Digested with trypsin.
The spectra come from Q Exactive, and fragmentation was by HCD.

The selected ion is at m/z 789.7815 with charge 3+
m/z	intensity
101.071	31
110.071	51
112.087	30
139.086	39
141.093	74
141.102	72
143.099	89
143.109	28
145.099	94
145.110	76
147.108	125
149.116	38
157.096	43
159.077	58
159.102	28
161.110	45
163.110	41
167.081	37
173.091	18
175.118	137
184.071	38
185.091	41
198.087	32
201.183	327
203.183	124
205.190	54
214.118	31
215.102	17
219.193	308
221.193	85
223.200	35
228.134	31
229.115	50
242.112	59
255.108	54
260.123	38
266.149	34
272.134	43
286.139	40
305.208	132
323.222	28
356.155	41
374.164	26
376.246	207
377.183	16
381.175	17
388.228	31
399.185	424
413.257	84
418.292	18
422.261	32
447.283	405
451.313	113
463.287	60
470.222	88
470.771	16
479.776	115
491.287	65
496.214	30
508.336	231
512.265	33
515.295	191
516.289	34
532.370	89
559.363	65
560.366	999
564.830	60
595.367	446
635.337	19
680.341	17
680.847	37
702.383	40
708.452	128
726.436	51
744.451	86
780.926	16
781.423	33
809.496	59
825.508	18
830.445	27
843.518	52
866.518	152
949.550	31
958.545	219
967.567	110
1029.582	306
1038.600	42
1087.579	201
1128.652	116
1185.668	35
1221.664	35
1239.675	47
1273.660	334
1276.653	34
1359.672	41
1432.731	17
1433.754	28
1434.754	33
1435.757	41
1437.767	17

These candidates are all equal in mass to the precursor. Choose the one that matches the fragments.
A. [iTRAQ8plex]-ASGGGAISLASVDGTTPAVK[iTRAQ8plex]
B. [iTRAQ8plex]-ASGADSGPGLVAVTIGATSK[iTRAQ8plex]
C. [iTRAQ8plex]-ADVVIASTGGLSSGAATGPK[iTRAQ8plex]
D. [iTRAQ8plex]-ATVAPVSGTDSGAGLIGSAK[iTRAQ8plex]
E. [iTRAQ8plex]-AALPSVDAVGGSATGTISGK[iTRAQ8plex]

Final answer: E, [iTRAQ8plex]-AALPSVDAVGGSATGTISGK[iTRAQ8plex].

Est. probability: 99%
Assigned peaks: 560.37: b3, 595.37: y3, 399.19: int(PSVD), 447.28: b2, 1029.58: b8, 508.34: y2, 958.55: b7, 376.25: b1, 866.52: y6, 305.21: intact tag, 708.45: y4, 1128.65: b9, 451.31: y1, 967.57: y7, 532.37: a3, 470.22: int(PSVDA), 744.45: b5, 809.50: y5, 242.11: int(SAT-H2O), 159.08: int(SA), 843.52: b6, 726.44: b5-H2O, 1239.68: y11, 157.10: int(VG), 1038.60: y8, 185.09: int(PS), 286.14: int(VDA), 260.12: int(SAT), 167.08: int(PS-H2O), 1221.66: y11-H2O, 1185.67: b10, 949.55: y7-H2O, 214.12: int(VGG), 228.13: int(AVG), 173.09: int(AT), 825.51: b6-H2O, 215.10: int(VD)